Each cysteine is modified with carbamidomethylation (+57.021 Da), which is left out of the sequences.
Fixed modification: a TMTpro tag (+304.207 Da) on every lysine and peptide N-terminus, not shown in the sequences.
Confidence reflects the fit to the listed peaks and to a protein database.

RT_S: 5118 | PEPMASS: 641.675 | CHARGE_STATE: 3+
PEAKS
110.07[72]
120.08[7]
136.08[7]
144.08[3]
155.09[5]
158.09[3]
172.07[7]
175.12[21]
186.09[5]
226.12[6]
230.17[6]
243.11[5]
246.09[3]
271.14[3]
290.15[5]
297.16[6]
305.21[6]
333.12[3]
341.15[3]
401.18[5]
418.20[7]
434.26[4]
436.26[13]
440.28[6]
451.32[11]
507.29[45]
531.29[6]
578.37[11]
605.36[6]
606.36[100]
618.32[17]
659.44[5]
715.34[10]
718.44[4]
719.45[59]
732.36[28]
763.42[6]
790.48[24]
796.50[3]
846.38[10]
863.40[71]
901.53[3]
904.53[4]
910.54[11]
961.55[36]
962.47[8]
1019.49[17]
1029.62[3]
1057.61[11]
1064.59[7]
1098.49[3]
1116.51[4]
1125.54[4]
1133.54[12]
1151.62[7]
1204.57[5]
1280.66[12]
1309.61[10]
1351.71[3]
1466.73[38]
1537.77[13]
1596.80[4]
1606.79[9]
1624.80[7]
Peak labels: 175.12 y1, 290.15 y2, 418.20 y3, 531.29 y4, 618.32 y5, 732.36 y6, 863.40 y7, 962.47 y8, 1019.49 y9, 1133.54 y10, 1204.57 y11, 436.26 b1, 507.29 b2, 606.36 b3, 719.45 b4, 790.48 b5, 904.53 b6, 961.55 b7, 158.09 y1-NH3, 401.18 y3-NH3, 715.34 y6-NH3, 846.38 y7-NH3, 1116.51 y10-NH3, 578.37 a3, 144.08 int NG-CO, 172.07 int NG, 186.09 int AN, 243.11 int ANG, 246.09 int MN, 271.14 int NGV, 333.12 int MNS, 305.21 tag ion
Likeliest peptide: MAVLANGVMNSLQDR
Est. probability: 99%
Alternatives: nothing close
Monoisotopic mass: 1922.0038 Da; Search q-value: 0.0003; Observed mass: 1922.003 Da

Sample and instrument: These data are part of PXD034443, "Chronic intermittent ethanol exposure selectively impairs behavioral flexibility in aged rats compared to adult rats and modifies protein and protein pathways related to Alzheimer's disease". The sample under study is from Rattus norvegicus. Sample details: material: hippocampus; time: young adult (8 weeks old at start); tmt mix: ethanol gavage and water gavage rats; fraction: 15. Proteins were cut into peptides with trypsin. Instrument for these spectra: Q Exactive HF.